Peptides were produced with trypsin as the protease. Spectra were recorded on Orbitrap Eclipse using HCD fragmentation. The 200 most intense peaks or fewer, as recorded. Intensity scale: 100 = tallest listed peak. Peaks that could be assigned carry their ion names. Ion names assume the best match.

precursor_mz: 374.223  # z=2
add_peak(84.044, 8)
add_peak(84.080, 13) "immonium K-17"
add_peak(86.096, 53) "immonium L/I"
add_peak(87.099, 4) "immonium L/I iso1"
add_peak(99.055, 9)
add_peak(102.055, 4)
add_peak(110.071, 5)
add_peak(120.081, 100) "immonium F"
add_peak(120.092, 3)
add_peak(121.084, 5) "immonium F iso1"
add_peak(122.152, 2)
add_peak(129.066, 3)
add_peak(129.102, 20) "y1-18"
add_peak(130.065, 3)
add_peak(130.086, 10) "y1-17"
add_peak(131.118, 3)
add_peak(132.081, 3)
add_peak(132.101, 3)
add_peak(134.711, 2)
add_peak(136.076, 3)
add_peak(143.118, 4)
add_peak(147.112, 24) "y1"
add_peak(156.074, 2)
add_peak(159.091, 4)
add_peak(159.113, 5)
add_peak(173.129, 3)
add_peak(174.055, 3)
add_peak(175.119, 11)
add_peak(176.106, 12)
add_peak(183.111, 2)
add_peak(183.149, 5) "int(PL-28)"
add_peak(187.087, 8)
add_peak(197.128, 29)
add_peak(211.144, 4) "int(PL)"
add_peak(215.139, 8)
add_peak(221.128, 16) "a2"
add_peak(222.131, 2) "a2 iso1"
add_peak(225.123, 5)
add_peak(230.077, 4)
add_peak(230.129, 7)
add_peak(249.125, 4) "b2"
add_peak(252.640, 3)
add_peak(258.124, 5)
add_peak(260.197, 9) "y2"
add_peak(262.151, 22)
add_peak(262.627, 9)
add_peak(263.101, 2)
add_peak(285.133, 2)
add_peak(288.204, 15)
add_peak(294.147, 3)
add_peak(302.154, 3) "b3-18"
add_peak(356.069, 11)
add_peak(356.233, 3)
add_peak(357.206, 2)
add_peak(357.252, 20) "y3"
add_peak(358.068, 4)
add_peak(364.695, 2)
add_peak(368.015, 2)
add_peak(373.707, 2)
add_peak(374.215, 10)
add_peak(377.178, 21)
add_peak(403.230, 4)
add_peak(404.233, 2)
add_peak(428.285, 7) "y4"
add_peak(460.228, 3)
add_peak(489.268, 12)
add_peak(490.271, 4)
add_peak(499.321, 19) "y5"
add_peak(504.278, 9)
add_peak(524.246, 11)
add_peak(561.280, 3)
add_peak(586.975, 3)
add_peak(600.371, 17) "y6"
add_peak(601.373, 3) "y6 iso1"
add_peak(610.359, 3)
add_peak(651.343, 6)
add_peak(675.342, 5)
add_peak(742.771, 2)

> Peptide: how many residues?
The peptide has 7 residues.

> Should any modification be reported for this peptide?
Modifications to report: none.

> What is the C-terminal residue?
K, that is, lysine.

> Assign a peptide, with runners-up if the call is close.
FTAAPLK
Reliability: 0.99

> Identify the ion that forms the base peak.
m/z 120.081 is assigned as immonium F, that is, the immonium ion of phenylalanine.